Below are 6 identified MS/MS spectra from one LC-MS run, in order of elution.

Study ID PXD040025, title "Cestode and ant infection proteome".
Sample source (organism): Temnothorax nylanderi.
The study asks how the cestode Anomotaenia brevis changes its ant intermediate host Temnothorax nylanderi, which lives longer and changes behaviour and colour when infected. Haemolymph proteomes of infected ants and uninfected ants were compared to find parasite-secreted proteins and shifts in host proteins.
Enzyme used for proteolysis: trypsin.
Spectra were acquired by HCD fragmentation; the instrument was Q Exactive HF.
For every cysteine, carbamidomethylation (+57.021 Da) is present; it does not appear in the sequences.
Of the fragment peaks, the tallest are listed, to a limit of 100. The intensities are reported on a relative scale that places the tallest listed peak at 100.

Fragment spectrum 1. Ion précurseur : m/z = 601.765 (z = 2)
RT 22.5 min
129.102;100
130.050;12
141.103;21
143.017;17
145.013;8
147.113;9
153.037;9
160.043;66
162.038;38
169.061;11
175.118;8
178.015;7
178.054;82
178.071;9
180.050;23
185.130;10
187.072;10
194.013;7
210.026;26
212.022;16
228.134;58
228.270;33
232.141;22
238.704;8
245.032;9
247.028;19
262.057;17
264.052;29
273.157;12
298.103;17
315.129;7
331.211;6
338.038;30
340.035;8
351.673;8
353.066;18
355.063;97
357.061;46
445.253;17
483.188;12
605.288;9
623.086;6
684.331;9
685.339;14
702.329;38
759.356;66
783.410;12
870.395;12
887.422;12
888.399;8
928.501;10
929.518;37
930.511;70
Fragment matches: 169.061 = b2-H2O, 175.118 = y1, 187.072 = b2, 232.141 = y2, 298.103 = b3-H2O, 331.211 = y3, 351.673 = y6++, 445.253 = y4, 483.188 = b5-H2O, 605.288 = y5, 702.329 = y6, 759.356 = y7, 870.395 = y8-NH3, 887.422 = y8
Top candidate: EGEQGPCNVGR
Confidence in the match: 99%
Backbone bonds with an ion: 9 of 10

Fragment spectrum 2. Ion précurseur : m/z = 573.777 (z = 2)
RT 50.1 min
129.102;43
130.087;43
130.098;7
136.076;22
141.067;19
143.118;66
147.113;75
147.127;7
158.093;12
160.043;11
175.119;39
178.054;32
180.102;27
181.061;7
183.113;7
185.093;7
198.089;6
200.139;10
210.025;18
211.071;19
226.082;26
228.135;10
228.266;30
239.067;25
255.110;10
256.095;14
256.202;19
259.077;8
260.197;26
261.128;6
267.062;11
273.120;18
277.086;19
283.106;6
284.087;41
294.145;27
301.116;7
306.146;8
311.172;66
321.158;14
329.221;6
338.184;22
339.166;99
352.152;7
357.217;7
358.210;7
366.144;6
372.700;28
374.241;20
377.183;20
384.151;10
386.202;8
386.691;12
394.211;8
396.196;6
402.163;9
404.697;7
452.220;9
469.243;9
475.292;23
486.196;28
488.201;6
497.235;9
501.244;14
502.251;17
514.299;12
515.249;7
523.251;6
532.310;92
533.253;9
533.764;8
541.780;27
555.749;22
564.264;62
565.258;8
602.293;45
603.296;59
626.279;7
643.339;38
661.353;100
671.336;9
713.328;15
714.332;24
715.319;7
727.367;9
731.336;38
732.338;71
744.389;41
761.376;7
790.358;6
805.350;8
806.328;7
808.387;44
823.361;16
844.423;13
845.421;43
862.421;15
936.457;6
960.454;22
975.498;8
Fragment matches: 129.102 = y1-H2O, 130.087 = y1-NH3, 147.113 = y1, 198.089 = a2, 226.082 = b2, 255.110 = int GTN-H2O, 260.197 = y2, 273.120 = int GTN, 311.172 = a3, 321.158 = b3-H2O, 339.166 = b3, 357.217 = y3-NH3, 372.700 = y7-CH4SO++, 374.241 = y3, 386.202 = int GTNI, 402.163 = int EGTN, 404.697 = y7++, 475.292 = y4, 514.299 = y5-H2O, 532.310 = y5, 541.780 = parent-CH4SO++, 643.339 = y6-H2O, 661.353 = y6, 744.389 = y7-CH4SO, 808.387 = y7, 823.361 = b8-CH4SO
Top candidate: [Gln->pyro-Glu]-QNLM[Oxidation]EGTNIK
Confidence in the match: 99%
Backbone bonds with an ion: 8 of 9

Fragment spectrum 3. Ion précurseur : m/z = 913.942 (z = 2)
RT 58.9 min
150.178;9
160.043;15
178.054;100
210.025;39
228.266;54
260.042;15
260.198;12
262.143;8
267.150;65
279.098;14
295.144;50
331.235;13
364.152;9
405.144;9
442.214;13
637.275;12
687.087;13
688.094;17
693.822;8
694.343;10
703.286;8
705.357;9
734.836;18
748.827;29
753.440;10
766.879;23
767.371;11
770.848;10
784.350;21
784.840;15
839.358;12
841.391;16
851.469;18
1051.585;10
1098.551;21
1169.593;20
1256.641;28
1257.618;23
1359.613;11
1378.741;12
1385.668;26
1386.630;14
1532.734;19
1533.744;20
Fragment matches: 260.198 = y2, 267.150 = a2, 295.144 = b2, 331.235 = y3, 364.152 = int FES, 442.214 = b3, 748.827 = b12++, 753.440 = y6, 766.879 = y13++, 784.350 = b13++, 1098.551 = y9, 1169.593 = y10, 1385.668 = y12, 1532.734 = y13, 1533.744 = y13 isotope
Top candidate: FFFESASEEREHAIK
Confidence in the match: 99%
Backbone bonds with an ion: 7 of 14

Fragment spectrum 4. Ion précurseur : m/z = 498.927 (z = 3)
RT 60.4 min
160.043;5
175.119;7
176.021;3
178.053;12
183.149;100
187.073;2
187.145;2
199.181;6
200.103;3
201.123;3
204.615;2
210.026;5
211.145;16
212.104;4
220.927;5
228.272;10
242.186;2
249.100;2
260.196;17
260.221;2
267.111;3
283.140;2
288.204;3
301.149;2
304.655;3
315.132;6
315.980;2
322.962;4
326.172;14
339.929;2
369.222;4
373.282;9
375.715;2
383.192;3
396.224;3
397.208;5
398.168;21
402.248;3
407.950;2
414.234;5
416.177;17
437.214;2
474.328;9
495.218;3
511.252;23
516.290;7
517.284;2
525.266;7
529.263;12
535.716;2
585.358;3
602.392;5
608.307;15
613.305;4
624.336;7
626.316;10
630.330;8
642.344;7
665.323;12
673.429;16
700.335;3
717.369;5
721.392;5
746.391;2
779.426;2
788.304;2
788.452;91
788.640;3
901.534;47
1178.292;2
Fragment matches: 175.119 = y1, 288.204 = y2, 402.248 = y3, 437.214 = b4, 516.290 = y4, 613.305 = y5-NH3, 630.330 = y5, 665.323 = b6, 700.335 = y6-NH3, 717.369 = y6
Top candidate: GLEHLDLSNNNLR
Confidence in the match: 90%
Backbone bonds with an ion: 8 of 12

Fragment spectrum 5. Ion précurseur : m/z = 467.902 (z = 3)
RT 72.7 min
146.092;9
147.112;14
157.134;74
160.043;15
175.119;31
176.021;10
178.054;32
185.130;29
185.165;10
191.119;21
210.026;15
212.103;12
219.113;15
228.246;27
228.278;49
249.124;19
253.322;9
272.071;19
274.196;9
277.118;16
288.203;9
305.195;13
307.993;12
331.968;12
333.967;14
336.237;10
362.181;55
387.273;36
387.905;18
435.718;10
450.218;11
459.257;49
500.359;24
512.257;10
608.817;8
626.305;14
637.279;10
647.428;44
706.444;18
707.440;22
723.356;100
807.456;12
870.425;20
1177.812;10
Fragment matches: 157.134 = a2, 175.119 = y1, 185.130 = b2, 362.181 = y6++, 435.718 = y7++, 512.257 = y4, 626.305 = y5, 723.356 = y6, 870.425 = y7
Top candidate: ALEFAFPNEHAR
Confidence in the match: 99%
Backbone bonds with an ion: 6 of 11

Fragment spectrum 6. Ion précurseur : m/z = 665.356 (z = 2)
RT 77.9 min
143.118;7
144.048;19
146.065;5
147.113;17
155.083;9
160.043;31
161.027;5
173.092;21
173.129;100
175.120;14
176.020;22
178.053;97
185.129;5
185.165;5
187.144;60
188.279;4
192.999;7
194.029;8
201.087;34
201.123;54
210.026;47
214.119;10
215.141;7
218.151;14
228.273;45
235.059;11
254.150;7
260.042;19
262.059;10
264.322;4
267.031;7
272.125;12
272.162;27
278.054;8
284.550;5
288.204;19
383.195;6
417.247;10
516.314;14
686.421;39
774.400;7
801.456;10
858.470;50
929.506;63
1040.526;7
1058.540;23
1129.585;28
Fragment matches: 173.092 = int AE-CO, 173.129 = a2, 175.120 = y1, 185.129 = int LA, 201.087 = int AE, 201.123 = b2, 254.150 = b3-H2O, 272.125 = int AEA, 272.162 = b3, 288.204 = y2, 383.195 = b4-H2O, 417.247 = y3, 516.314 = y4, 686.421 = y6, 801.456 = y7, 858.470 = y8, 929.506 = y9, 1058.540 = y10, 1129.585 = y11
Top candidate: SLAEAGDGLVELR
Confidence in the match: 99%
Backbone bonds with an ion: 10 of 12